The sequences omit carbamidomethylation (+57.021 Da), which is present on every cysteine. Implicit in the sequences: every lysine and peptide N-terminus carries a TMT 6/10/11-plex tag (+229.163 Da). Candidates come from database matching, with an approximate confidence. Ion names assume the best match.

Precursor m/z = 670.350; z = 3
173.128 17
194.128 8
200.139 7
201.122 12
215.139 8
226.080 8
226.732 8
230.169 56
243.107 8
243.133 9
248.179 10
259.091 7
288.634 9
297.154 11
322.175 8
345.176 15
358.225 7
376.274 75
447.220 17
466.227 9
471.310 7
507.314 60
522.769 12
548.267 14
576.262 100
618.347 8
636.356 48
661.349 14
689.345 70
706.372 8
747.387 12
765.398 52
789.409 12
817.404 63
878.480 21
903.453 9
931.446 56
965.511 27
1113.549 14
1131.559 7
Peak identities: b3 at 576.26 | y1 at 376.27 | b4 at 689.35 | b5 at 817.40 | y2 at 507.31 | tag ion at 230.17 | b6 at 931.45 | y4 at 765.40 | y3 at 636.36 | y6 at 965.51 | y5 at 878.48 | b2 at 447.22 | int. LS-CO at 173.13 | a3 at 548.27 | b8-H2O at 1113.55 | a4 at 661.35 | a5 at 789.41 | y4-H2O at 747.39 | int. LS at 201.12 | a6 at 903.45 | int. EL at 243.13 | int. EL-CO at 215.14 | int. QN at 243.11 | y3-H2O at 618.35 | int. EE at 259.09 | b8 at 1131.56
Plausible peptides: {"GCELQNLSLEEMK": 0.99}
Modifications: only the fixed ones
Formula: C79[13C]8H147N19[15N]2O28S2
Theoretical neutral mass: 2008.0375 Da
Matched intensity: 86%
Bonds covered: 11 of 12
Stretches of unproven order: G1-C2

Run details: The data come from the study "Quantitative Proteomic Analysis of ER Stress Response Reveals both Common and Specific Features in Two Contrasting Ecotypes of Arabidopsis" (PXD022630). Biological source: Arabidopsis thaliana. Recorded for this sample: material: whole seedlings. Enzymatic digestion was performed using trypsin. Instrument: Q Exactive, HCD.